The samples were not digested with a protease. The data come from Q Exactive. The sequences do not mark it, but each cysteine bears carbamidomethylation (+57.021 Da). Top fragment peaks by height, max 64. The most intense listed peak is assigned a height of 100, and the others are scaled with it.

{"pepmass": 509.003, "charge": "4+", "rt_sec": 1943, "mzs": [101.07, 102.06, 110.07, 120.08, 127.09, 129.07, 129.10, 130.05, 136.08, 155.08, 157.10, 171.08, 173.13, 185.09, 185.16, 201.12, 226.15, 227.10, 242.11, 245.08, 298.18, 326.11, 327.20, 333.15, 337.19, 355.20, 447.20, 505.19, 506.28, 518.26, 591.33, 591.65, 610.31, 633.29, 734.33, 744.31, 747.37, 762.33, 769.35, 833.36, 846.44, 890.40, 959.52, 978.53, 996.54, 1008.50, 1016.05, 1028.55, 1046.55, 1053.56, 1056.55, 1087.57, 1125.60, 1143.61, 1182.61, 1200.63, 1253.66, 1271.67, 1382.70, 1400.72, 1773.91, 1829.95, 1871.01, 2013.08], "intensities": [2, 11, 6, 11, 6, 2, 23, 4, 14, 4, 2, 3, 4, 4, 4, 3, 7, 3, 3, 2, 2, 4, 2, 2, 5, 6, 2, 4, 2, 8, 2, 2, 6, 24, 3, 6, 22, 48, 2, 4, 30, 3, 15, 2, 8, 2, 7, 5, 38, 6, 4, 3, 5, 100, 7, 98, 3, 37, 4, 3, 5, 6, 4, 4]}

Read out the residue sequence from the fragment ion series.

Taking the precursor at m/z 509.003 with its charge of 4+, we get a neutral mass of 2031.983 Da.

Start at 19.018 (water plus a proton) and follow the y series from the C-terminus:
y2 326.11: +307.09 = possibly C(+57.02) + F (order not shown)
y4 610.31: +284.20 = possibly K + R (order not shown)
y5 747.37: +137.06 = H
y6 846.44: +99.07 = V
y7 959.52: +113.08 = L/I
y8 1046.55: +87.03 = S
y9 1143.61: +97.06 = P
y10 1200.63: +57.02 = G
y11 1271.67: +71.04 = A
y12 1400.72: +129.05 = E
From the final y ion to the full peptide (MH+): 632.27 = a gap (residues unknown)

b ions read from the N-terminal end; the starting point is a proton (1.007):
b2 226.15: +225.14 = possibly K + P (order not shown)
b3 355.20: +129.05 = E
b4 518.26: +163.06 = Y
b5 633.29: +115.03 = D
b6 762.33: +129.04 = E
b7 833.36: +71.03 = A
b8 890.40: +57.04 = G

These singly charged ions give only part of the sequence: (225.14 Da)EYDEAGPSLVH(284.20 Da)(307.09 Da). L = Leu or Ile.

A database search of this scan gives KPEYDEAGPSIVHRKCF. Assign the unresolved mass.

Gap 225.14 -> KP (225.148)
Gap 284.20 -> RK (284.196)
Gap 307.09 -> C(cam)F (307.099)
The whole peptide comes to 2031.984 Da, against 2031.983 measured.

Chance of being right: 99%
Assignments:
mz,ion
326.11,y2
610.31,y4
747.37,y5
846.44,y6
959.52,y7
1046.55,y8
1143.61,y9
1200.63,y10
1271.67,y11
1400.72,y12
226.15,b2
355.20,b3
518.26,b4
633.29,b5
762.33,b6
833.36,b7
890.40,b8
1028.55,y8-H2O
1125.60,y9-H2O
1182.61,y10-H2O
1253.66,y11-H2O
1382.70,y12-H2O
337.19,b3-H2O
744.31,b6-H2O
327.20,a3
101.07,int. AG-CO
127.09,int. GP-CO
129.07,int. AG
155.08,int. GP
157.10,int. PS-CO
173.13,int. SI-CO
185.09,int. PS
201.12,int. SI
227.10,int. PE
242.11,int. GPS
245.08,int. DE
298.18,int. PSI
505.19,int. PEYD
102.06,immonium E
110.07,immonium H
120.08,immonium F
136.08,immonium Y